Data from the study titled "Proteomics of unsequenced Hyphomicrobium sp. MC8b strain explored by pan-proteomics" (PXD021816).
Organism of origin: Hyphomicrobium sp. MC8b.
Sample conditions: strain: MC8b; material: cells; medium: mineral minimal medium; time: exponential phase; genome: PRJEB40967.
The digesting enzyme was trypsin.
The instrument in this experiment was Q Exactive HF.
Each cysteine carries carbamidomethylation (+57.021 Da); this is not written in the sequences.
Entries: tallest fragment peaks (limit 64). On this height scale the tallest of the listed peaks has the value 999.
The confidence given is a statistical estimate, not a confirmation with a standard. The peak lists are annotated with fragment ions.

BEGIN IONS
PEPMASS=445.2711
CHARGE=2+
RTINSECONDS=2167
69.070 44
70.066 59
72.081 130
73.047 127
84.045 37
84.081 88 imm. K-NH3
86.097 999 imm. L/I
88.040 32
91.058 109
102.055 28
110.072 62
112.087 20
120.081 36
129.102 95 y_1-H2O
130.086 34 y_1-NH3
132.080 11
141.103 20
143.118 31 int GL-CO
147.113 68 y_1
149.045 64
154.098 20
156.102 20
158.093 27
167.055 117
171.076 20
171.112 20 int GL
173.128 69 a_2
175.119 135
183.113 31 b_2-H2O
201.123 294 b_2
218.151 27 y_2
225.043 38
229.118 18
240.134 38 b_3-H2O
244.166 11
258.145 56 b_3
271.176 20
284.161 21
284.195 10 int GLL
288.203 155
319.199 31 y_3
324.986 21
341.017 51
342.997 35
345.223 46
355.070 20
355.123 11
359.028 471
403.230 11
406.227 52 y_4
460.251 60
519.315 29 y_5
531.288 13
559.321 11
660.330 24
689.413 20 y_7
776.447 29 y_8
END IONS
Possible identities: {"ISGLLSTAK": "99%"}
Calculated monoisotopic mass: 888.5280 Da
Share of listed intensity explained: 48%
Measured neutral mass: 888.528 Da
Order not shown by the fragments: none